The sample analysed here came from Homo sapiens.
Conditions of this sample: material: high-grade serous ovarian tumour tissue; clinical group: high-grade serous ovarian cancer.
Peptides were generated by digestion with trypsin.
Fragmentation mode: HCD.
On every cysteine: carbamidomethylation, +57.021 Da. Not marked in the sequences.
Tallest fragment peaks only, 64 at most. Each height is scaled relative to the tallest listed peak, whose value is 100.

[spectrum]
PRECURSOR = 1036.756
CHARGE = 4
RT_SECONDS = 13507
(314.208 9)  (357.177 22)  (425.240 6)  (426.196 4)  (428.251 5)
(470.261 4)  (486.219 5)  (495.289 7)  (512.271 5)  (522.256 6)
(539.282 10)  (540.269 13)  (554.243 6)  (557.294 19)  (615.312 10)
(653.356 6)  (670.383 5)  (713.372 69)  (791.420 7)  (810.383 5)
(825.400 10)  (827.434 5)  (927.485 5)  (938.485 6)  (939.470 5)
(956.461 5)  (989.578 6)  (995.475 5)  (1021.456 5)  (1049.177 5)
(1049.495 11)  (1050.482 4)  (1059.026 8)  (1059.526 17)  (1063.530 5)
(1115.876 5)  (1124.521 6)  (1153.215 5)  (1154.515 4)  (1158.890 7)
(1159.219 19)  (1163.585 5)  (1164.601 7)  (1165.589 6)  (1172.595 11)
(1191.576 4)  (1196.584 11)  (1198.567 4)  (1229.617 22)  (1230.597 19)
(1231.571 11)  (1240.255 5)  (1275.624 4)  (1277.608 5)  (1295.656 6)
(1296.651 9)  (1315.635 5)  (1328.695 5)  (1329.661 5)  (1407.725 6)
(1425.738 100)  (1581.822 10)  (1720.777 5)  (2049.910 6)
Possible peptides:
1. SLLNEIESIYDERQEQATEENAGVPVGPHLSLAYEDK (90%)
Calculated mass: 4142.9920 Da
Backbone bonds with an ion: 16 of 36
Precursor neutral mass: 4142.995 Da
Order taken from the database: S1-L3, S8-I9, Y10-D11, E12-A17, T18-A22, G23-V24, P28-H29, S31-A33, Y34-K37
Fragment assignments: 1425.738 is y13; 713.372 is y13++; 1229.617 is y11; 357.177 is int. LNE; 557.294 is b5; 1159.219 is y31+++ iso1; 540.269 is b5-NH3; 1196.584 is y32+++; 1172.595 is y10; 615.312 is y11++; 539.282 is b5-H2O; 1581.822 is y15; 825.400 is y7; 314.208 is b3; 1158.890 is y31+++; 791.420 is y15++; 1407.725 is y13-H2O; 653.356 is b6-NH3; 938.485 is y8; 554.243 is y4; 1115.876 is y30+++; 428.251 is b4; 1277.608 is b11; 956.461 is y26+++; 670.383 is b6; 1328.695 is y12; 1063.530 is y20++; 486.219 is int. NEIE; 939.470 is y18-H2O++; 1049.177 is y28+++; 470.261 is int. LLNE